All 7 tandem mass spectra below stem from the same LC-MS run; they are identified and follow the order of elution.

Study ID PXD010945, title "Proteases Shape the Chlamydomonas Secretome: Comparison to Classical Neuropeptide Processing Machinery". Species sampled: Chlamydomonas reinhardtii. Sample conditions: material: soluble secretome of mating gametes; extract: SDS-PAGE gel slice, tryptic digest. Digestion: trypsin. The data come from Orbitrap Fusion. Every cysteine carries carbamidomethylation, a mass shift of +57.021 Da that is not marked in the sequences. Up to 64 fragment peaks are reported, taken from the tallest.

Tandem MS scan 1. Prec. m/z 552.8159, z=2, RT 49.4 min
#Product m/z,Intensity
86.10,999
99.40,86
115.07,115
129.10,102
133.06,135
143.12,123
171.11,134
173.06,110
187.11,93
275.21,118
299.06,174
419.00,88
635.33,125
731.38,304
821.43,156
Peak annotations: 275.21 -> y2, 635.33 -> y6, 821.43 -> y8, 171.11 -> b2, 129.10 -> y1-H2O, 143.12 -> a2, 187.11 -> int. SV, 86.10 -> imm. L/I
ID: GLLSVTGSDKK, good
Explained intensity: 65% | Protein's organism: Chlamydomonas reinhardtii

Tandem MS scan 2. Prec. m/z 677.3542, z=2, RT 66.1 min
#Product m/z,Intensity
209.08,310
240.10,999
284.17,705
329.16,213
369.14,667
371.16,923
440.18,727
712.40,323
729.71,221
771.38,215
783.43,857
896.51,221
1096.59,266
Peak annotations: 284.17 -> y2, 712.40 -> y6, 783.43 -> y7, 896.51 -> y8, 1096.59 -> y10, 240.10 -> b2-H2O, 369.14 -> b3-H2O, 440.18 -> b4-H2O
ID: EQEAIALSLDHK, good
Explained intensity: 72% | Protein's organism: Chlamydomonas reinhardtii

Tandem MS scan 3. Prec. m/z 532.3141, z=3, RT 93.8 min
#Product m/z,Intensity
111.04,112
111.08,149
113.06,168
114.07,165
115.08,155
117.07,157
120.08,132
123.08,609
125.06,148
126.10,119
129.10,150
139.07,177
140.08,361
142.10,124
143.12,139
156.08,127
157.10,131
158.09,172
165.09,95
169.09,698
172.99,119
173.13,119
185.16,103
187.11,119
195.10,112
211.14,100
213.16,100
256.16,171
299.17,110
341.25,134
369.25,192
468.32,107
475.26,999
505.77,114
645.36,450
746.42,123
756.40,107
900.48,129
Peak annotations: 475.26 -> y5, 645.36 -> y7, 746.42 -> y8, 157.10 -> b2, 256.16 -> b3, 369.25 -> b4, 468.32 -> b5, 158.09 -> y1-NH3, 505.77 -> y12-H2O 2+, 129.10 -> a2, 341.25 -> a4
ID: VGVLVVGAGPTGLGAATR, good
Explained intensity: 37% | Protein's organism: Chlamydomonas reinhardtii

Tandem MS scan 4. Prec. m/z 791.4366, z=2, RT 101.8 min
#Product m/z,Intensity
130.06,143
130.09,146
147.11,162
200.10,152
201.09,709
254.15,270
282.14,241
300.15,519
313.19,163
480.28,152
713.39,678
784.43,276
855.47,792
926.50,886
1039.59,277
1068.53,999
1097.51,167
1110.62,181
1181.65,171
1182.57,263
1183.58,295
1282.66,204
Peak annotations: 713.39 -> y7, 784.43 -> y8, 855.47 -> y9, 926.50 -> y10, 1039.59 -> y11, 1110.62 -> y12, 1181.65 -> y13, 254.15 -> b3-H2O, 201.09 -> int. EA, 282.14 -> int. AEV-H2O, 300.15 -> int. AEV
ID: GTLEAALAAAPAEVAAR, good
Explained intensity: 64% | Protein's organism: Chlamydomonas reinhardtii

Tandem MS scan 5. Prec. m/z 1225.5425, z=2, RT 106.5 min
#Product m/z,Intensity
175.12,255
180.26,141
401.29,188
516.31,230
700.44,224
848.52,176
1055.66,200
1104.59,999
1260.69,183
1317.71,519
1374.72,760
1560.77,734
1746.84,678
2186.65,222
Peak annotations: 175.12 -> y1, 401.29 -> y3, 516.31 -> y4, 700.44 -> y6, 1104.59 -> y10, 1260.69 -> y12, 1317.71 -> y13, 1374.72 -> y14, 1560.77 -> y16, 1746.84 -> y18
ID: ESNEDEGEGEGGGVSTTDALDLLR, good
Explained intensity: 87% | Protein's organism: Chlamydomonas reinhardtii

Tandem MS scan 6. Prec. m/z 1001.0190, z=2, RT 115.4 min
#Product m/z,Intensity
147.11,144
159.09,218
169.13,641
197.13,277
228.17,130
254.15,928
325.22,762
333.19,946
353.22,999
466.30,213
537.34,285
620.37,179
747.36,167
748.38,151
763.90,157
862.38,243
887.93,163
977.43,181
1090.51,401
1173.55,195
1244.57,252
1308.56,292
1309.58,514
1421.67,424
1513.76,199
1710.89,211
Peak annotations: 147.11 -> y1, 333.19 -> y2, 747.36 -> y6, 862.38 -> y7, 977.43 -> y8, 1090.51 -> y9, 1308.56 -> y11, 1421.67 -> y12, 228.17 -> b2, 325.22 -> b3, 1244.57 -> y11-CH4SO, 1513.76 -> y14-CH4SO, 169.13 -> int. PV-CO, 197.13 -> int. PV, 254.15 -> int. PVG, 353.22 -> int. PVGV, 466.30 -> int. PVGVL, 537.34 -> int. PVGVLA, 159.09 -> imm. W
ID: VKPVGVLAM[Oxidation]IDDGELDWK, firm
Explained intensity: 83% | Protein's organism: Chlamydomonas reinhardtii

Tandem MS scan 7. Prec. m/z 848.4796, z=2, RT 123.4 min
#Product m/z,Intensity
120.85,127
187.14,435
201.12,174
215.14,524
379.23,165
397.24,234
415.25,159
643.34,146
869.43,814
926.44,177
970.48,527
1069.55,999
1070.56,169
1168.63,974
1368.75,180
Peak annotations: 643.34 -> y5, 869.43 -> y7, 970.48 -> y8, 1069.55 -> y9, 1168.63 -> y10, 1368.75 -> y12, 215.14 -> b2, 415.25 -> b4, 397.24 -> b4-H2O, 187.14 -> a2, 201.12 -> int. LS
ID: TLLSIVVTPELPEER, firm
Explained intensity: 89% | Protein's organism: Chlamydomonas reinhardtii